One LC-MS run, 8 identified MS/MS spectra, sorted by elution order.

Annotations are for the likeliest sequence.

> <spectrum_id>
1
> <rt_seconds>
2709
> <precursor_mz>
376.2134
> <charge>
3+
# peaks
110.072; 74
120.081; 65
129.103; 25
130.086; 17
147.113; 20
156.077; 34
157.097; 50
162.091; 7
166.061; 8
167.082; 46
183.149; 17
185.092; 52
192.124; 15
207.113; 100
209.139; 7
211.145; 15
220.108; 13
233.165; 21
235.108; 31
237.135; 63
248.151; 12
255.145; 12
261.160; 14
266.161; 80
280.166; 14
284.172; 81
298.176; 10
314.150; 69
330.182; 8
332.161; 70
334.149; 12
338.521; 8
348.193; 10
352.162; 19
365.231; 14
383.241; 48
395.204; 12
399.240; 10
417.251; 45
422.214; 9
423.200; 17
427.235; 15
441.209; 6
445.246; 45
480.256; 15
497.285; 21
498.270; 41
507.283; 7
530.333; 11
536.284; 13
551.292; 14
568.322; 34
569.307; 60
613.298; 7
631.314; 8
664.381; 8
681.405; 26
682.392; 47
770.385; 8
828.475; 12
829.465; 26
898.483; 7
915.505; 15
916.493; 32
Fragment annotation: 110.072 -> H immonium | 120.081 -> F immonium | 129.103 -> y1-H2O | 130.086 -> y1-NH3 | 147.113 -> y1 | 183.149 -> a2 | 192.124 -> y3++ | 211.145 -> b2 | 266.161 -> y2-H2O | 280.166 -> b3-H2O | 284.172 -> y2 | 298.176 -> b3 | 314.150 -> int(PSF-H2O) | 330.182 -> int(SFL-H2O) | 332.161 -> int(PSF) | 338.521 -> y9+++ | 348.193 -> int(SFL) | 352.162 -> int(N[+0.9840]VH) | 365.231 -> y3-H2O | 383.241 -> y3 | 417.251 -> a4 | 423.200 -> int(AN[+0.9840]VH) | 427.235 -> b4-H2O | 445.246 -> b4 | 480.256 -> y4-H2O | 498.270 -> y4 | 507.283 -> y9++ | 569.307 -> y5 | 631.314 -> int(PSFLAN[+0.9840]) | 682.392 -> y6 | 829.465 -> y7 | 898.483 -> y8-H2O | 916.493 -> y8
Potential peptides:
  LPSFLAN[+0.9840]VHK [99%]
Cleavages seen: 9 of 9
Residues the ladder does not order: none

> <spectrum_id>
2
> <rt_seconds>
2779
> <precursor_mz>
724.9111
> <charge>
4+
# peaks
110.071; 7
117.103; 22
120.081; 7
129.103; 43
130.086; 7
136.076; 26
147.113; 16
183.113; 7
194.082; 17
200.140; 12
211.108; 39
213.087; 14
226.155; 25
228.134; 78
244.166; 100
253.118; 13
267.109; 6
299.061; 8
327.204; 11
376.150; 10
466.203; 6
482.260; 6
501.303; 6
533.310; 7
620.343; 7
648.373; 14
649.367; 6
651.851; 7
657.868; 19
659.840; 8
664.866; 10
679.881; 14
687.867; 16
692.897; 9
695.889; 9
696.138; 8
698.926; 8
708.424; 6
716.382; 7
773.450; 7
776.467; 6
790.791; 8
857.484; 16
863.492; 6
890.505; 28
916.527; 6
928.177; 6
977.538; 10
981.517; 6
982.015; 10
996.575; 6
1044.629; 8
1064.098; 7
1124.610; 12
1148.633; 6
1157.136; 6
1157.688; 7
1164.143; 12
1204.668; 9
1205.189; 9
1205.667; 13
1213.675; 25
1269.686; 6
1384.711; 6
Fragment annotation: 110.071 -> H immonium | 120.081 -> F immonium | 129.103 -> y1-H2O | 130.086 -> y1-NH3 | 147.113 -> y1 | 200.140 -> a2 | 211.108 -> b2-NH3 | 226.155 -> y2-H2O | 228.134 -> b2 | 244.166 -> y2 | 267.109 -> int(EH) | 327.204 -> b3 | 501.303 -> y5 | 648.373 -> y6 | 776.467 -> y7 | 790.791 -> y20+++ | 857.484 -> y22+++ | 863.492 -> y8 | 890.505 -> y23+++ | 977.538 -> y9 | 1124.610 -> y10
Potential peptides:
  VQVAEHPRLLKLKEMFNSKFGSIPK [99%]
Cleavages seen: 11 of 24
Residues the ladder does not order: V1-Q2, A4-E5, H6-M15, G21-I23

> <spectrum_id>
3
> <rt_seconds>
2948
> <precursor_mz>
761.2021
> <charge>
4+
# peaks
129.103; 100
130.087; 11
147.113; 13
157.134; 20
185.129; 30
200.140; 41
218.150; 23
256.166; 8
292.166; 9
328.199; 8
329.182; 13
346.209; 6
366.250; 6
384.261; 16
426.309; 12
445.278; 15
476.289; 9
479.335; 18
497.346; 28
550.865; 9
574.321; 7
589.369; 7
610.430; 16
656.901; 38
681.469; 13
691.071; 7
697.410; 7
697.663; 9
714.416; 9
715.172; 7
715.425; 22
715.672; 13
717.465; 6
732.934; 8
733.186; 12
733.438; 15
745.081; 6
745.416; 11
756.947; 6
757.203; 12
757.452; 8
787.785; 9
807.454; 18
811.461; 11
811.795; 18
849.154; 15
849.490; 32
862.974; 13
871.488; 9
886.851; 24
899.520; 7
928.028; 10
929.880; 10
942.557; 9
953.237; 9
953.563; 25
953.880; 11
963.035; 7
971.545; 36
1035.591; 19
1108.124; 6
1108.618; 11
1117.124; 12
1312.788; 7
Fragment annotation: 129.103 -> y1-H2O | 130.087 -> y1-NH3 | 147.113 -> y1 | 157.134 -> a2 | 185.129 -> b2 | 200.140 -> y2-H2O | 218.150 -> y2 | 256.166 -> b3 | 292.166 -> int(KY) | 328.199 -> y3-H2O | 329.182 -> y3-NH3 | 346.209 -> y3 | 366.250 -> b4-H2O | 384.261 -> b4 | 426.309 -> int(AKLL) | 445.278 -> y4 | 476.289 -> int(LAKY) | 479.335 -> b5-H2O | 497.346 -> b5 | 550.865 -> b10++ | 574.321 -> y5 | 610.430 -> b6 | 656.901 -> y11++ | 681.469 -> b7 | 697.410 -> y23++++ | 697.663 -> y23++++ M+1 | 714.416 -> y12++ | 715.172 -> y24++++ | 715.425 -> y24++++ M+1 | 715.672 -> y24++++ M+2 | 732.934 -> y25++++ | 733.186 -> y25++++ M+1 | 733.438 -> y25++++ M+2 | 745.081 -> y18+++ | 745.416 -> y18+++ M+1 | 756.947 -> precursor-NH3++++ | 757.203 -> precursor-NH3++++ M+1 | 757.452 -> precursor-NH3++++ M+2 | 787.785 -> y19+++ | 807.454 -> y13++ | 811.461 -> y20+++ | 811.795 -> y20+++ M+1 | 849.154 -> y21+++ | 849.490 -> y21+++ M+1 | 862.974 -> y14-NH3++ | 871.488 -> y14++ | 886.851 -> y22+++ | 928.028 -> y15++ | 953.237 -> y24+++ | 953.563 -> y24+++ M+1 | 963.035 -> y16-NH3++ | 971.545 -> y16++ | 1035.591 -> y17++ | 1108.124 -> y18-H2O++ | 1108.618 -> y18-NH3++ | 1117.124 -> y18++ | 1312.788 -> y11
Potential peptides:
  LAAKLLAKYKSLQWDKVLRLEEVQAK [99%]
Cleavages seen: 20 of 25
Residues the ladder does not order: K16-E21

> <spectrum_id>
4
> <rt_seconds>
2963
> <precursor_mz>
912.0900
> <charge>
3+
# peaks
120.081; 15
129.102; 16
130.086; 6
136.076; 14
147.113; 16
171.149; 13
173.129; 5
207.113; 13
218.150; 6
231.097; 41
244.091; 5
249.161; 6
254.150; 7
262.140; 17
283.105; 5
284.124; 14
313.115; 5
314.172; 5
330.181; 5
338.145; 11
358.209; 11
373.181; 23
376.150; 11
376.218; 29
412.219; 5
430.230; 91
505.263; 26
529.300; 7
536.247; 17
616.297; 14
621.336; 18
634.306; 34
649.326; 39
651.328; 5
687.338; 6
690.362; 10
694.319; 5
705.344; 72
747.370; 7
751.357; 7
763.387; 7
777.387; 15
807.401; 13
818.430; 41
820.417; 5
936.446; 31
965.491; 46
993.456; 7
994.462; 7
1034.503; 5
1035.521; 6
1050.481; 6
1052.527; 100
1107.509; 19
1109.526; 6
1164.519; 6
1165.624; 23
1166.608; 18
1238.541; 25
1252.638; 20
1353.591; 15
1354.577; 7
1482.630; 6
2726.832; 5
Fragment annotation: 120.081 -> F immonium | 129.102 -> y1-H2O | 130.086 -> y1-NH3 | 136.076 -> Y immonium | 147.113 -> y1 | 218.150 -> y2 | 231.097 -> int(TE) | 244.091 -> int(EGG) | 314.172 -> int(LAE) | 358.209 -> y4-H2O | 373.181 -> b3 | 376.218 -> y4 | 505.263 -> y5 | 536.247 -> b4 | 616.297 -> y6-H2O | 621.336 -> a5 | 634.306 -> y6 | 649.326 -> b5 | 687.338 -> y7-H2O | 705.344 -> y7 | 807.401 -> b7 | 818.430 -> y8 | 936.446 -> b8 | 965.491 -> y9 | 993.456 -> b9 | 994.462 -> b9 M+1 | 1034.503 -> y10-H2O | 1050.481 -> b10 | 1052.527 -> y10 | 1107.509 -> b11 | 1165.624 -> y11 | 1238.541 -> b12 | 1252.638 -> y12 | 1353.591 -> b13 | 1482.630 -> b14
Potential peptides:
  SERYIGTEGGGMDQ[+0.9840]SISFLAEEGTAK [85%]
  SERYIGTEGGGMDQSISFLAEEGTAK via the M+1 peak [15%]
Cleavages seen: 21 of 25
Residues the ladder does not order: S1-R3, G6-T7, G23-T24

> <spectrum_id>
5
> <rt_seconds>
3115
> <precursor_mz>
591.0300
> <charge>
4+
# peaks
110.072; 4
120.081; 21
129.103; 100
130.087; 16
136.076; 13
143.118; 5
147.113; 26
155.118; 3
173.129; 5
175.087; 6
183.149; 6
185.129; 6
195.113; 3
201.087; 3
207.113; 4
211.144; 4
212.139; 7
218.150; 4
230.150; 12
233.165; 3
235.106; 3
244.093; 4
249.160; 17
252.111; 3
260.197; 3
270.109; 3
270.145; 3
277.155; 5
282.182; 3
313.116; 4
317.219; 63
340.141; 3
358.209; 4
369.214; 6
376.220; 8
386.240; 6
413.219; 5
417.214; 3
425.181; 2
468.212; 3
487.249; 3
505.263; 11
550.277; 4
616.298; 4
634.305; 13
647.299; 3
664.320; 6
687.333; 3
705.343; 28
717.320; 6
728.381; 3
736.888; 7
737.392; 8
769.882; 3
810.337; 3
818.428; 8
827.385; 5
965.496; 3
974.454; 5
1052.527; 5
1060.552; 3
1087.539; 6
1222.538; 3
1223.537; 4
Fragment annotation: 120.081 -> F immonium | 129.103 -> y1-H2O | 130.087 -> y1-NH3 | 136.076 -> Y immonium | 147.113 -> y1 | 218.150 -> y2 | 244.093 -> int(EGG) | 249.160 -> a2 | 277.155 -> b2 | 358.209 -> y4-H2O | 376.220 -> y4 | 417.214 -> b4-H2O | 487.249 -> y5-H2O | 505.263 -> y5 | 616.298 -> y6-H2O | 634.305 -> y6 | 687.333 -> y7-H2O | 705.343 -> y7 | 717.320 -> b8-H2O | 818.428 -> y8 | 965.496 -> y9 | 1052.527 -> y10
Potential peptides:
  YIGTEGGGMDQSISFLAEEGTAK [90%]
Cleavages seen: 10 of 22
Residues the ladder does not order: Y1-I2, G3-I13, G20-T21

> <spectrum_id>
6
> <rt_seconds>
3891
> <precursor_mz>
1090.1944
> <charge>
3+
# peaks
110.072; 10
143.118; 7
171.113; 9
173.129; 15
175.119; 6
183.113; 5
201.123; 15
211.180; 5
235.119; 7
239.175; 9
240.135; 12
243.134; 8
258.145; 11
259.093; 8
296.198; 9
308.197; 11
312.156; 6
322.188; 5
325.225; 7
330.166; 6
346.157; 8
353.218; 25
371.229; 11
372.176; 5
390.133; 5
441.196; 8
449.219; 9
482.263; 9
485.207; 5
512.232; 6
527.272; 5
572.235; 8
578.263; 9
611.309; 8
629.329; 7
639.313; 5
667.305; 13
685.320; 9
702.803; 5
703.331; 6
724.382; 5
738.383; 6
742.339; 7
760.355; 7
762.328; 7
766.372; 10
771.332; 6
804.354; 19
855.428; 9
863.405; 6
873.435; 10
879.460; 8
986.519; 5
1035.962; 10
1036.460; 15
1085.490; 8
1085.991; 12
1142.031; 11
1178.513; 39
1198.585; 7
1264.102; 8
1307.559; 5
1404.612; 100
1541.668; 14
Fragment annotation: 110.072 -> H immonium | 143.118 -> a2 | 171.113 -> b2 | 173.129 -> int(IS-CO) | 175.119 -> y1 | 183.113 -> int(IS-H2O) | 201.123 -> int(IS) | 235.119 -> int(HP) | 240.135 -> int(GIS-H2O) | 243.134 -> int(LE) | 258.145 -> int(GIS) | 259.093 -> int(EE) | 312.156 -> int(SLE-H2O) | 322.188 -> int(ALH) | 330.166 -> int(SLE) | 353.218 -> b4-H2O | 371.229 -> b4 | 372.176 -> int(LEE) | 390.133 -> int(EEM) | 702.803 -> y11++ | 724.382 -> b7-H2O | 762.328 -> y12-H2O++ | 771.332 -> y12++ | 855.428 -> b8-H2O | 863.405 -> y14++ | 873.435 -> b8 | 986.519 -> b9 | 1035.962 -> y17++ | 1036.460 -> y17++ M+1 | 1085.490 -> y18++ | 1085.991 -> y18++ M+1 | 1142.031 -> y19++ | 1178.513 -> y9 | 1198.585 -> y20++ | 1264.102 -> y21++ | 1307.559 -> y10 | 1404.612 -> y11 | 1541.668 -> y12
Potential peptides:
  LGISLEEMLLVTEDALHPEPYN[+0.9840]PEEIC[+57.0215]R [90%]
Cleavages seen: 13 of 27
Residues the ladder does not order: L1-G2, I3-S4, L5-E7, T12-D14, A15-L16, P20-C27

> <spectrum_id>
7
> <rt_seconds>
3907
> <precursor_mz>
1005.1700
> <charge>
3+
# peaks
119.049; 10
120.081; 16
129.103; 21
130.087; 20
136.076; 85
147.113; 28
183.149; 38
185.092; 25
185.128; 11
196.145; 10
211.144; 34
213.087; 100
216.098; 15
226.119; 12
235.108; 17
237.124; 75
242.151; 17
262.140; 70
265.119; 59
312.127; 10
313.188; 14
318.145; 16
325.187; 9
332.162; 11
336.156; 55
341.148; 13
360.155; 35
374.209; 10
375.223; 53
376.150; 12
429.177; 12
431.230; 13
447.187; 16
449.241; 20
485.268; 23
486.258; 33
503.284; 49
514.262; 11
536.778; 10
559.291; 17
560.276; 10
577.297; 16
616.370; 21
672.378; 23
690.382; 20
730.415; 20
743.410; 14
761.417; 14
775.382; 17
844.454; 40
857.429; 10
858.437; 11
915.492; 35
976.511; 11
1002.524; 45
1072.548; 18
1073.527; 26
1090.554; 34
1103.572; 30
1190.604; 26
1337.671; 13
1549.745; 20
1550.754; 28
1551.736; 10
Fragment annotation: 120.081 -> F immonium | 129.103 -> y1-H2O | 130.087 -> y1-NH3 | 136.076 -> Y immonium | 147.113 -> y1 | 183.149 -> int(PL-CO) | 185.092 -> int(PD-CO) | 185.128 -> int(AL) | 211.144 -> int(PL) | 213.087 -> int(PD) | 216.098 -> int(NT) | 235.108 -> int(YA) | 237.124 -> a2 | 242.151 -> int(LQ) | 262.140 -> y2 | 265.119 -> b2 | 313.188 -> int(ALQ) | 318.145 -> b3-H2O | 325.187 -> int(NPL) | 336.156 -> b3 | 360.155 -> int(PDF) | 374.209 -> int(PLY) | 375.223 -> y3 | 376.150 -> int(YPD) | 431.230 -> b4-H2O | 447.187 -> int(PDFS) | 449.241 -> b4 | 485.268 -> y4-H2O | 486.258 -> y4-NH3 | 503.284 -> y4 | 559.291 -> b5-H2O | 560.276 -> b5-NH3 | 577.297 -> b5 | 616.370 -> y5 | 672.378 -> b6-H2O | 690.382 -> b6 | 730.415 -> y6 | 743.410 -> b7-H2O | 761.417 -> b7 | 775.382 -> y14++ | 844.454 -> y7 | 858.437 -> b8-NH3 | 915.492 -> y8 | 976.511 -> b9 | 1002.524 -> y9 | 1072.548 -> b10-H2O | 1073.527 -> b10-NH3 | 1090.554 -> b10 | 1103.572 -> y10 | 1190.604 -> y11 | 1337.671 -> y12 | 1549.745 -> y14 | 1550.754 -> y14 M+1
Potential peptides:
  TYALQLANTNPLYPDFSTSANNIQIDK via the M+1 peak [90%]
Cleavages seen: 21 of 26
Residues the ladder does not order: T1-Y2, N8-T9, P11-Y13, P14-D15

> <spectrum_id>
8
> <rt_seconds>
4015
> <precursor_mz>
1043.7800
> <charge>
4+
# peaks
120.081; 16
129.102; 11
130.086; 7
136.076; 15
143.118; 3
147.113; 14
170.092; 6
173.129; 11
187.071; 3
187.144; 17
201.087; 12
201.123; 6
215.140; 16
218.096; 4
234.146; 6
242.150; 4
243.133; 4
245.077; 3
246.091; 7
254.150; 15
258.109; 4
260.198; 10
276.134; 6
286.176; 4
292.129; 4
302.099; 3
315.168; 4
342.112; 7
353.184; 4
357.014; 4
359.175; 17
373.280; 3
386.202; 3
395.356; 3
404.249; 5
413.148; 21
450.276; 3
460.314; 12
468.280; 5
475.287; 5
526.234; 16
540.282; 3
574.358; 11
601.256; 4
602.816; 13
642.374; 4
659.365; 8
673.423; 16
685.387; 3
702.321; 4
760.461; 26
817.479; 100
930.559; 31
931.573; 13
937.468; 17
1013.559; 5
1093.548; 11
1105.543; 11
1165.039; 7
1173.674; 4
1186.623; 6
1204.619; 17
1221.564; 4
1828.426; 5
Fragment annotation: 120.081 -> F immonium | 129.102 -> y1-H2O | 130.086 -> y1-NH3 | 136.076 -> Y immonium | 147.113 -> y1 | 173.129 -> int(SL-CO) | 187.071 -> int(GE) | 187.144 -> y3++ | 201.087 -> int(AE) | 201.123 -> int(SL) | 215.140 -> b2 | 242.150 -> int(LQ) | 243.133 -> int(LE) | 245.077 -> int(ED) | 258.109 -> int(QE) | 260.198 -> y2 | 276.134 -> int(FQ) | 286.176 -> b3 | 292.129 -> int(YQ) | 302.099 -> int(DGE) | 315.168 -> int(NSL) | 373.280 -> y3 | 460.314 -> y4 | 468.280 -> b5-H2O | 574.358 -> y5 | 642.374 -> y12-NH3++ | 673.423 -> y6 | 685.387 -> b7 | 760.461 -> y7 | 817.479 -> y8 | 930.559 -> y9 | 1105.543 -> b10 | 1186.623 -> b11-H2O | 1204.619 -> b11
Potential peptides:
  TLASLQAEYQVLASLELQDGEDEGYFQELLGSVNSLLK via the M+1 peak [85%]
Cleavages seen: 14 of 37
Residues the ladder does not order: T1-L2, S4-A7, E8-Q10, L12-L29

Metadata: The specimen is from Homo sapiens. Proteolytic enzyme: trypsin. Acquired with HCD fragmentation.